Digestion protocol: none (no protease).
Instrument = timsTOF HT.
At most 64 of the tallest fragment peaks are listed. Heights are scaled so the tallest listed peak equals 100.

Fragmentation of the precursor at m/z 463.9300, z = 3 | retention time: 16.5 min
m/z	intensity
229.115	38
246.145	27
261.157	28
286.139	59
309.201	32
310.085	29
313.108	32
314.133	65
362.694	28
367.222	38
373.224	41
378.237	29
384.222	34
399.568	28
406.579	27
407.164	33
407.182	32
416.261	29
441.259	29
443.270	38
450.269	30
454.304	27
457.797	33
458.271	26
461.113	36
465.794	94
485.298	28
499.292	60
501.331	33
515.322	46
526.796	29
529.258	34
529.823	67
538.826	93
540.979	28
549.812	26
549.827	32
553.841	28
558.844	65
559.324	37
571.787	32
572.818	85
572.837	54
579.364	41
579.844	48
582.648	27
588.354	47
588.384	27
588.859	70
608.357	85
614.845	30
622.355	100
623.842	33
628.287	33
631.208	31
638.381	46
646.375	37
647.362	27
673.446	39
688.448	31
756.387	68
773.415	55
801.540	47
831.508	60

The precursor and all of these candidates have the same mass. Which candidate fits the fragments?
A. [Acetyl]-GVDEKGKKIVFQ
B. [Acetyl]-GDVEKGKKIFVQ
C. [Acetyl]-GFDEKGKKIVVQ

Pick B, [Acetyl]-GDVEKGKKIFVQ.

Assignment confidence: 99%
Fragment assignments:
246.145 y2
538.826 y9^2
588.354 y10^2
314.133 b3
286.139 b5^2
628.287 b6
756.387 b7
499.292 b9^2
572.818 b10^2
622.355 b11^2
229.115 y2-NH3
465.794 y8-NH3^2
529.823 y9-H2O^2
579.844 y10-NH3^2